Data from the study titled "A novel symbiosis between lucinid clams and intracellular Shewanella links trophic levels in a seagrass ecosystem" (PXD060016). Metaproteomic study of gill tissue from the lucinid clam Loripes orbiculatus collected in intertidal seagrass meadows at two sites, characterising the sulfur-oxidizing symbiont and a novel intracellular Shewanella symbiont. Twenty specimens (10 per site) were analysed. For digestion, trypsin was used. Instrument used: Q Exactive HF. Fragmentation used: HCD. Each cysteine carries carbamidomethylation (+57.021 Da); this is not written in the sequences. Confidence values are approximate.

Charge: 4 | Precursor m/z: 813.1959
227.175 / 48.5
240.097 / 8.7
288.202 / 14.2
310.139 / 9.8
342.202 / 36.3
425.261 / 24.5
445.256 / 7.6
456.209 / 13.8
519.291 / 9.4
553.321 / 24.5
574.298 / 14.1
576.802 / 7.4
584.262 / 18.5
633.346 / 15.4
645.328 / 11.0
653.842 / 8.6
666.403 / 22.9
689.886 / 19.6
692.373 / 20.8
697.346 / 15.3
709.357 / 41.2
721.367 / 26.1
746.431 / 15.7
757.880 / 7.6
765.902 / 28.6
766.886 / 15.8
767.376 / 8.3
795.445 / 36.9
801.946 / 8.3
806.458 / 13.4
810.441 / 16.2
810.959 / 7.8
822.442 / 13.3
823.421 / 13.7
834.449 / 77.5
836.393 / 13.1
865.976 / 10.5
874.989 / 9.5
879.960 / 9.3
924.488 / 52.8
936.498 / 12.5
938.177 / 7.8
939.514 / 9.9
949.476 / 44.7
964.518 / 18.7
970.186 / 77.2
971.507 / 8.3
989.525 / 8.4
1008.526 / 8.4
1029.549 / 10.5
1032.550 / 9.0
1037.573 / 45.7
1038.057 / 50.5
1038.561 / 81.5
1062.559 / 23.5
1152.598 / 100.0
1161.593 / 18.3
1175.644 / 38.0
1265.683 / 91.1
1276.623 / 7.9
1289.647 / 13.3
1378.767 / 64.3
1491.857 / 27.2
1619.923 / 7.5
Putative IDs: {"LLDPPIHEFLPTEQQLLLDLEELQHLR": "near certain"}
Calculated mass: 3248.7445 Da | Cleavages seen: 16 of 26 | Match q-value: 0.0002
Matched peaks:
227.175 b2
288.202 y2
310.139 internal DPP
342.202 b3
425.261 y3
445.256 internal PPIH
456.209 internal PTEQ
519.291 y8^2
553.321 y4
574.298 internal PPIHE
576.802 y9^2
633.346 y10^2
666.403 y5
689.886 y11^2
692.373 y17^3
697.346 internal PTEQQL
721.367 internal PPIHEF
746.431 y12^2
795.445 y6
801.946 y13-17^2
865.976 y14-17^2
879.960 b15^2
924.488 y7
936.498 b16^2
970.186 y24^3
989.525 y16^2
1008.526 y25^3
1029.549 y17-17^2
1037.573 y8
1038.057 y17^2
1038.561 y17^2 M+1
1062.559 b9
1152.598 y9
1175.644 b10
1265.683 y10
1378.767 y11
1491.857 y12